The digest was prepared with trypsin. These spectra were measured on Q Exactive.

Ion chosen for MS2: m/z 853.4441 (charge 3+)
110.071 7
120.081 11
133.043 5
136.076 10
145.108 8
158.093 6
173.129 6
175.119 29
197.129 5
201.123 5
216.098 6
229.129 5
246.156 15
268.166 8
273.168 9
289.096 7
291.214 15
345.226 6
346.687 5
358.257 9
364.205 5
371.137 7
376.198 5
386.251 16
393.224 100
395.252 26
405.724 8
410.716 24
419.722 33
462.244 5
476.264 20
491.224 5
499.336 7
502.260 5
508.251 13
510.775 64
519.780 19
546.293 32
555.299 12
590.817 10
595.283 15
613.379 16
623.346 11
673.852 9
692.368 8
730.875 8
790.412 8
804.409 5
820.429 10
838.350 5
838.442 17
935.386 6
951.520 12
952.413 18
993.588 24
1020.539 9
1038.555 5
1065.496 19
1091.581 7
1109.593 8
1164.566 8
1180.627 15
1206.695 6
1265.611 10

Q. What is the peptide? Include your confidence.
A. [+144.1021]-LHPMSQLSAAITVLNNESN[+0.9840]FAR - almost certain, 99%

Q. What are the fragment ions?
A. imm. H (110.07); imm. F (120.08); whole tag (145.11); y1-NH3 (158.09); internal LS-CO (173.13); y1 (175.12); internal LS (201.12); internal SQ (216.10); y2-NH3 (229.13); y2 (246.16); b5-H2O(2+) (346.69); y3-NH3 (376.20); y3 (393.22); b2 (395.25); b6-H2O(2+) (410.72); b6(2+) (419.72); b7(2+) (476.26); y4-NH3 (491.22); y4 (508.25); b8-H2O(2+) (510.78); b8(2+) (519.78); b9-H2O(2+) (546.29); b9(2+) (555.30); b10(2+) (590.82); y5 (595.28); b4 (623.35); b5-H2O (692.37); y15(2+) (804.41); b6-H2O (820.43); b6 (838.44); y8-NH3 (935.39); b7 (951.52); y8 (952.41); b8-H2O (1020.54); b8 (1038.56); y9 (1065.50); b9-H2O (1091.58); b9 (1109.59); y10 (1164.57); b10 (1180.63); y11 (1265.61)

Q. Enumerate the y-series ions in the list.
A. y1, y2, y3, y4, y5, y8, y9, y10, y11 and y15.

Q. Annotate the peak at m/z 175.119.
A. m/z 175.119 is identified as y1, representing the last residue (R), charge 1+.

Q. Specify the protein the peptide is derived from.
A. Citrate synthase (Csl, Q80X68), residues 162 to 183.

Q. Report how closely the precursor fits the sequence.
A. Referenced to the computed m/z of 853.4433, the error is +0.9 ppm.